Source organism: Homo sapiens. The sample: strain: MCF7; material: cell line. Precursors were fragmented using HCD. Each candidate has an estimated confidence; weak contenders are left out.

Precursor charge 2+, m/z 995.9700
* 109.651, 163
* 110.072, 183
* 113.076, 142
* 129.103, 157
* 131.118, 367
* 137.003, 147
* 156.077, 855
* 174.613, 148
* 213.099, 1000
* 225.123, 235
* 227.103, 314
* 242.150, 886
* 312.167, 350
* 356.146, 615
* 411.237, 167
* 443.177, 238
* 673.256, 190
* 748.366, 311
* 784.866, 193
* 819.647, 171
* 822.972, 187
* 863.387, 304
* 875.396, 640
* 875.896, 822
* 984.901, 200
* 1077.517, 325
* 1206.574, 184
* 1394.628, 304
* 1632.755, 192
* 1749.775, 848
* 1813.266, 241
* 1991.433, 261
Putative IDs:
#1 LQPEESTETLDSSYVVGH (prob. 99%)
Modifications: none; Chemical formula: C85H131N21O34; Theoretical neutral mass: 1989.9167 Da; Neutral mass: 1989.925 Da; Residues whose order the peaks leave open: L1-Q2, P3-E5, S6-T7, T9-L10, S12-Y14
Peak labels:
213.099	y2
242.150	b2
156.077	y1
1749.775	y16
875.896	y16²⁺+i
875.396	y16²⁺
356.146	internal PEE
312.167	y3
1077.517	y10
227.103	internal PE
748.366	y7
1394.628	y13
863.387	y8
443.177	internal PEES
225.123	b2-NH3
1206.574	y11
110.072	immonium H
411.237	y4